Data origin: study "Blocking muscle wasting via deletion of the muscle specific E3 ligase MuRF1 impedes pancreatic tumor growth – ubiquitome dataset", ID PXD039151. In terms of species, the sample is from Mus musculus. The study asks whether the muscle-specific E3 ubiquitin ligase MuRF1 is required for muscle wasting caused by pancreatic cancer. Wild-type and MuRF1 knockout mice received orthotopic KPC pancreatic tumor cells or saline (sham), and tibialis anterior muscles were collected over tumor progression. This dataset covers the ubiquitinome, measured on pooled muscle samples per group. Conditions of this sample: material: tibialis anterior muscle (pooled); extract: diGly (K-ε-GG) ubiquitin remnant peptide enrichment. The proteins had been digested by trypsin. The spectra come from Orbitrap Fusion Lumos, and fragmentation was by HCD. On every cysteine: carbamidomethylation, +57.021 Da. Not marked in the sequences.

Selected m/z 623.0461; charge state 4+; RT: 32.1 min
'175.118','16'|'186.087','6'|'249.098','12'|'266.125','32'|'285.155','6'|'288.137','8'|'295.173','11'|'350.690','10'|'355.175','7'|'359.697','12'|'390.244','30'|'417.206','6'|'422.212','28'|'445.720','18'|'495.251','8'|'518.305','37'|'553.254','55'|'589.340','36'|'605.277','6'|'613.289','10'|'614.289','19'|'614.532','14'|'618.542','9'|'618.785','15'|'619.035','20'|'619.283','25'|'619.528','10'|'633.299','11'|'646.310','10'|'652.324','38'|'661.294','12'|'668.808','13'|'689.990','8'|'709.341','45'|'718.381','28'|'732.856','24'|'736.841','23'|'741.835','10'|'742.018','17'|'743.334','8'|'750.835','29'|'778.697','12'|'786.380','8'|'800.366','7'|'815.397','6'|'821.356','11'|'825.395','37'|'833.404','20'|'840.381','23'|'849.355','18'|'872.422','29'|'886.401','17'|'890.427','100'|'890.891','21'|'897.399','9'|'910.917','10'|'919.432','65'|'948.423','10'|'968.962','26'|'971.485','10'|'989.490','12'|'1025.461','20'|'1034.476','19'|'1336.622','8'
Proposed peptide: HQGVMVGMGQKD[Dehydrated]SYVGDEAQSKR, weak; alternatively HQGVMVGMGQKDS[Dehydrated]YVGDEAQSKR, very weak
Positional isomers that this scan does not fully resolve.
Observed mass: 2488.155 Da
Labelled peaks for the first candidate:
890.427  y8
919.432  y17^2
553.254  b5
709.341  b7
652.324  b6
518.305  y4
825.395  y15^2
589.340  y5
266.125  b2
390.244  y3
872.422  y8-H2O
750.835  b14^2
422.212  b4
718.381  y6
968.962  y18^2
619.283  prec-NH3^4+2i
732.856  y13^2
840.381  b8
619.035  prec-NH3^4+i
1025.461  b10
833.404  y7
1034.476  y19^2
445.720  y8^2
886.401  b17^2
742.018  y21^3
175.118  y1
618.785  prec-NH3^4
668.808  y12^2
989.490  y9
249.098  b2-NH3
359.697  y6^2
295.173  y5^2
613.289  y17^3
741.835  b14-H2O^2
971.485  y9-H2O
350.690  y6-H2O^2
646.310  y18^3
910.917  y17-NH3^2
619.528  prec-NH3^4+3i
897.399  b9
618.542  prec-H2O^4
495.251  y9^2
689.990  y19^3
1336.622  y12
288.137  GVM internal
800.366  b15^2
355.175  b7^2
186.087  QG internal
815.397  y7-H2O
417.206  y7^2
285.155  QGV internal